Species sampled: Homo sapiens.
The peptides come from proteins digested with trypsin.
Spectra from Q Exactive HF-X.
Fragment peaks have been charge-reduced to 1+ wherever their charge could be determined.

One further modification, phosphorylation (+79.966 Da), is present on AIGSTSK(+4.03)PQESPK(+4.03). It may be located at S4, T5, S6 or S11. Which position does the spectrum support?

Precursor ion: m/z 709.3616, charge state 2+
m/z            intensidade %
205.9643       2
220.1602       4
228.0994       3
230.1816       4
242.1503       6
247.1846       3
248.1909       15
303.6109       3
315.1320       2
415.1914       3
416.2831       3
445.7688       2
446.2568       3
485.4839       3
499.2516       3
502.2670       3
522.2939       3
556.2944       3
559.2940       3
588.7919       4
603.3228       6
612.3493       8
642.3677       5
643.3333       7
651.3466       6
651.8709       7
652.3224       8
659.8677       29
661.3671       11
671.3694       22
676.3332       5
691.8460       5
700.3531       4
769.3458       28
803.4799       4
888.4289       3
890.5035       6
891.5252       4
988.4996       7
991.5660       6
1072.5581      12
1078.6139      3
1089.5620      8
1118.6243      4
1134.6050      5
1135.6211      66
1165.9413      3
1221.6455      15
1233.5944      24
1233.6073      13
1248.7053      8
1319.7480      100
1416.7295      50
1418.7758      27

The fragment evidence, y3 at 415.1914, b10²⁺ at 502.2670 and y6 at 769.3458, agrees with S11 but not with S6. y3 at 415.1914, y6 at 769.3458 and y8 at 988.4996 will fit S11 but will not fit T5. Ion(s) y6 at 769.3458, y8 at 988.4996 and y9 at 1089.5620: match for S11, no match for S4. site: S11 | peptide: AIGSTSK(+4.03)PQES(+79.97)PK(+4.03).

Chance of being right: 99%
Fragment annotation: y11-H3PO4 1135.6211; y6 769.3458; y11 1233.5944; y6-H3PO4 671.3694; y2 248.1909; b11-H3PO4 1072.5581; y12-H3PO4 1248.7053; y9 1089.5620; y8 988.4996; b3 242.1503; y8-H3PO4 890.5035; y9-H3PO4 991.5660; prec-H2O²⁺ 700.3531; y10²⁺ 588.7919; y7-H3PO4 803.4799; y2-H2O 230.1816; int SK(+4.03) 220.1602; y3 415.1914; y10-H3PO4 1078.6139; b6-H2O 499.2516; y4-H3PO4 446.2568; b10²⁺ 502.2670; y8-H3PO4²⁺ 445.7688